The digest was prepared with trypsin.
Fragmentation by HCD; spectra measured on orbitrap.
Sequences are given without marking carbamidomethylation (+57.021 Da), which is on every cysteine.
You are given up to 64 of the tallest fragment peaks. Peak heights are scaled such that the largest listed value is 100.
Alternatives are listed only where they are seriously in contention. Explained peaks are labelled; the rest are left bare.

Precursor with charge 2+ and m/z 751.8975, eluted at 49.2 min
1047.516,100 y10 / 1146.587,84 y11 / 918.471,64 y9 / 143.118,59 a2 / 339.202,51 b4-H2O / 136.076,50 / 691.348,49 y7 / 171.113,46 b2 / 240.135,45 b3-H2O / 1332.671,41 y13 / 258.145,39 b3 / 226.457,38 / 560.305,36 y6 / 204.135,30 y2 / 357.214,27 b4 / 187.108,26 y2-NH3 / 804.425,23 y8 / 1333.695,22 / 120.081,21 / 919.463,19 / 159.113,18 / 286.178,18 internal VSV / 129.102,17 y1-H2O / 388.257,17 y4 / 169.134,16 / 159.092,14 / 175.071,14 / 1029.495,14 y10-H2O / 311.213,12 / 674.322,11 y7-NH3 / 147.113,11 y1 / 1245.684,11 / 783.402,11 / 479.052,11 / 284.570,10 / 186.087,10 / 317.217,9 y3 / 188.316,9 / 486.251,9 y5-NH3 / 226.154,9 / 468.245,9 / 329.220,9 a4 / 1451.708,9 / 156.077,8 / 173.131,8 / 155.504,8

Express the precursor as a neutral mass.
1501.780 Da, obtained as 2 × (m/z − 1.00728).

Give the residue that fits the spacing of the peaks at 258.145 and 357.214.
Between the peaks lies a gap of 99.069, matching valine (V), for which the residue mass is 99.068.

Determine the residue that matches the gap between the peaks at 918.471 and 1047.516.
Delta = 129.045; match: glutamate (E) (residue mass 129.043).

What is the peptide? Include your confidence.
AVSVVENLMGDALGK
Est. probability: 99%
Runners-up: none found

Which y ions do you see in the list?
y1, y2, y3, y4, y6, y7, y8, y9, y10, y11 and y13.

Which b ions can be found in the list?
b2, b3 and b4.